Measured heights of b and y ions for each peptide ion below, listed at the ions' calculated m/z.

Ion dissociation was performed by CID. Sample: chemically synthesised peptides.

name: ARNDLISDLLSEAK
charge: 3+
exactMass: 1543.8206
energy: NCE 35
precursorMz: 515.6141
masses: [547.309, 434.225, 499.767, 862.452, 570.299, 431.729, 683.383, 556.309, 342.188, 443.225, 599.825, 699.865, 347.193, 660.393, 385.711, 488.271, 775.420, 885.442, 664.346, 998.527, 218.150, 285.653, 457.215, 770.416, 330.700, 388.213, 975.536, 229.111, 274.158, 659.348]
heights: [1000, 950, 750, 660, 600, 470, 460, 420, 380, 300, 240, 240, 230, 190, 170, 170, 170, 150, 140, 100, 90, 80, 70, 50, 40, 40, 40, 20, 20, 20]
ion: ["y5", "y4", "b9++", "y8", "b5", "y8++", "b6", "b10++", "b3", "b8++", "b11++", "b13++", "y3", "y6", "b7++", "y9++", "y7", "b8", "b12++", "b9", "y2", "b5++", "b4", "b7", "y6++", "y7++", "y9", "b4++", "y5++", "y12++"]

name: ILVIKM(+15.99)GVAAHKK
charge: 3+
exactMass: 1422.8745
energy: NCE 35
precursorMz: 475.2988
masses: [599.360, 655.902, 227.175, 549.826, 567.423, 639.392, 554.341, 493.284, 326.244, 412.267, 439.328, 483.304, 575.344, 429.237, 435.778, 277.674, 327.208]
heights: [1000, 300, 180, 180, 170, 110, 100, 90, 40, 30, 30, 30, 30, 20, 20, 10, 10]
ion: ["y11++", "y12++", "b2", "y10++", "b5", "b12++", "y5", "y9++", "b3", "y3", "b4", "y4", "b11++", "y8++", "b8++", "y5++", "y6++"]

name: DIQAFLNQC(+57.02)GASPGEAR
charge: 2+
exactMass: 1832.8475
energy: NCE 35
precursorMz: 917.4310
masses: [529.273, 616.305, 1305.589, 803.376, 1146.496, 1218.557, 1032.453, 744.363, 1147.520, 1259.580, 688.366, 904.394, 1090.499, 575.282, 687.342, 802.409, 1406.648, 930.468, 1659.743, 703.828, 739.346, 1588.706, 428.214, 1477.685, 357.177, 432.220, 630.294, 859.918, 372.685, 375.199, 516.730, 1402.642, 1459.663, 1605.744]
heights: [1000, 600, 590, 470, 470, 390, 310, 280, 260, 190, 180, 180, 160, 130, 80, 80, 80, 70, 70, 60, 60, 60, 50, 50, 40, 30, 30, 30, 10, 10, 10, 10, 10, 10]
ion: ["y5", "y6", "b12", "y15++", "y11", "b11", "y10", "y8", "b10", "y12", "b6", "y9", "b9", "b5", "y7", "b7", "y13", "b8", "b16", "y13++", "y14++", "b15", "b4", "y14", "b3", "y4", "y12++", "y16++", "y8++", "y3", "y10++", "b13", "b14", "y15"]

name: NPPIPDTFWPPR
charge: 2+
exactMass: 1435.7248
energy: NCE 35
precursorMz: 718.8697
masses: [661.848, 1015.500, 613.322, 1225.636, 369.224, 508.253, 422.240, 1068.515, 702.372, 555.304, 309.156, 803.420, 1128.584, 634.320, 212.103, 882.436, 918.447]
heights: [1000, 890, 380, 360, 270, 190, 180, 120, 110, 60, 50, 50, 50, 30, 20, 20, 20]
ion: ["y11++", "y8", "y10++", "y10", "y3", "y8++", "b4", "b9", "y5", "y4", "b3", "y6", "y9", "b6", "b2", "b8", "y7"]

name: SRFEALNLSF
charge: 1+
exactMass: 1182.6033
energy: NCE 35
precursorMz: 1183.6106
masses: [1018.532, 520.251, 818.416, 931.500, 704.373, 591.289, 391.209, 1096.579, 593.329]
heights: [1000, 917, 750, 417, 250, 167, 83, 83, 42]
ion: ["b9", "b4", "b7", "b8", "b6", "b5", "b3", "y9", "y5"]

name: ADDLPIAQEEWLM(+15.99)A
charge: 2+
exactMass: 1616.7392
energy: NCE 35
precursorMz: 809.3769
masses: [1203.571, 993.435, 794.339, 625.319, 922.398, 415.182, 824.415, 696.356, 1381.663, 665.296, 1082.500, 302.098, 953.457, 1268.579, 536.254, 350.174, 237.090, 512.235, 1106.519, 1316.656]
heights: [1000, 790, 590, 550, 390, 330, 320, 300, 270, 230, 190, 180, 170, 160, 150, 80, 60, 40, 20, 20]
ion: ["y10", "y8", "y6", "b6", "y7", "b4", "b8", "b7", "b12", "y5", "b10", "b3", "b9", "b11", "y4", "y3", "y2", "b5", "y9", "y11"]

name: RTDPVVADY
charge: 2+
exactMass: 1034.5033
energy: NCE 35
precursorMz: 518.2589
masses: [668.373, 854.437, 739.410, 368.145, 297.108, 569.304, 182.081, 467.214, 427.722, 334.690, 370.208, 373.183, 663.335]
heights: [1000, 960, 720, 570, 510, 420, 360, 290, 280, 140, 130, 50, 40]
ion: ["b6", "b8", "b7", "y3", "y2", "b5", "y1", "y4", "b8++", "b6++", "b7++", "b3", "y6"]

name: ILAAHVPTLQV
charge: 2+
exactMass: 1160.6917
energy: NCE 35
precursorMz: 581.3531
masses: [522.814, 916.561, 557.329, 605.377, 458.784, 935.531, 246.145, 803.477, 468.269, 227.175, 506.309, 1044.620, 359.229, 460.277, 524.811, 702.430, 402.242, 656.398, 793.457, 864.494]
heights: [1000, 220, 130, 130, 70, 70, 60, 60, 50, 40, 40, 40, 20, 20, 20, 20, 10, 10, 10, 10]
ion: ["b10++", "b9", "y5", "b6", "b9++", "y9", "y2", "b8", "y9++", "b2", "b5", "b10", "y3", "y4", "y10++", "b7", "b8++", "y6", "y7", "y8"]

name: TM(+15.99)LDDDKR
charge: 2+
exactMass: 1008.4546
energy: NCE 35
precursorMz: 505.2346
masses: [303.214, 761.379, 707.255, 648.295, 249.090, 477.201, 533.268, 454.711, 175.119, 418.241, 592.228, 362.174, 267.138, 381.193, 835.350]
heights: [1000, 816, 500, 342, 263, 263, 263, 237, 211, 211, 132, 105, 79, 79, 53]
ion: ["y2", "y6", "b6", "y5", "b2", "b4", "y4", "y7++", "y1", "y3", "b5", "b3", "y4++", "y6++", "b7"]

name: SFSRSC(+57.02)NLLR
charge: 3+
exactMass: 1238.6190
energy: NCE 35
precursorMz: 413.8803
masses: [503.267, 235.108, 576.801, 288.203, 363.155, 515.330, 401.287, 381.700, 459.751]
heights: [1000, 90, 50, 40, 30, 30, 20, 10, 10]
ion: ["y8++", "b2", "y9++", "y2", "b6++", "y4", "y3", "y6++", "y7++"]

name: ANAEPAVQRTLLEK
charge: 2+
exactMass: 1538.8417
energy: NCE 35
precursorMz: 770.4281
masses: [577.848, 1154.689, 677.888, 1264.701, 642.370, 1151.617, 1393.743, 887.531, 632.854, 697.375, 734.910, 389.239, 759.472, 986.599, 257.124, 276.155, 502.324, 386.167, 653.325, 937.485, 1038.533, 554.257, 603.371, 1057.636, 1283.732, 493.803, 519.770, 576.312, 1354.769, 529.322]
heights: [1000, 910, 250, 230, 190, 180, 180, 160, 140, 140, 120, 90, 70, 70, 60, 60, 60, 50, 50, 50, 50, 40, 40, 40, 40, 30, 30, 30, 30, 20]
ion: ["y10++", "y10", "y12++", "b12", "y11++", "b11", "b13", "y7", "b12++", "b13++", "y13++", "y3", "y6", "y8", "b3", "y2", "y4", "b4", "b7", "b9", "b10", "b6", "y5", "y9", "y11", "y8++", "b10++", "b11++", "y12", "y9++"]

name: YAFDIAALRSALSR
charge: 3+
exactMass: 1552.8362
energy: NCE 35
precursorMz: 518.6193
masses: [660.375, 472.785, 586.841, 235.108, 695.894, 529.327, 437.267, 497.203, 533.304, 382.176, 610.287]
heights: [1000, 100, 100, 80, 70, 50, 30, 20, 20, 10, 10]
ion: ["y12++", "y9++", "y11++", "b2", "y13++", "y10++", "y8++", "b4", "y5", "b3", "b5"]

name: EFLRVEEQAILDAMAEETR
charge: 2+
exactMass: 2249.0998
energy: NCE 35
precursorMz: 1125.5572
masses: [807.367, 1443.748, 1061.036, 823.416, 1102.553, 1347.657, 1476.700, 774.414, 903.457, 1035.478, 1328.721, 922.393, 923.456, 987.502, 1974.948, 757.896, 1148.562, 1219.599, 1605.742, 736.329, 930.960, 1031.516, 1215.637, 1704.811, 405.209, 1038.501, 1845.905, 1973.996, 534.252, 546.303, 605.289, 645.372, 1514.785, 1645.825, 610.303, 674.332, 722.378, 738.854, 858.935, 1716.863, 574.784, 608.322, 664.864, 852.909]
heights: [1000, 720, 240, 150, 150, 150, 140, 130, 110, 100, 90, 80, 80, 80, 80, 60, 60, 60, 60, 50, 50, 50, 50, 50, 40, 40, 40, 40, 30, 30, 30, 30, 30, 30, 20, 20, 20, 20, 20, 20, 10, 10, 10, 10]
ion: ["y7", "b12", "y18++", "b14++", "b9", "y12", "y13", "b6", "b7", "y9", "b11", "y8", "b16++", "y17++", "b17", "b13++", "y10", "y11", "y14", "y6", "y16++", "b8", "b10", "y15", "y3", "b18++", "b16", "y17", "y4", "b4", "y5", "b5", "b13", "b14", "y11++", "y12++", "b12++", "y13++", "b15++", "b15", "y10++", "b10++", "b11++", "y15++"]

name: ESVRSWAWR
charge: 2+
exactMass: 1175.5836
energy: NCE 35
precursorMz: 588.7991
masses: [524.278, 705.347, 1002.479, 816.400, 432.235, 618.315, 472.251, 361.198, 175.119, 480.762, 559.283, 745.363, 431.228, 280.145]
heights: [1000, 360, 340, 260, 130, 120, 110, 100, 80, 60, 60, 50, 30, 20]
ion: ["y8++", "y5", "b8", "b7", "y3", "y4", "b4", "y2", "y1", "y7++", "b5", "b6", "y6++", "b5++"]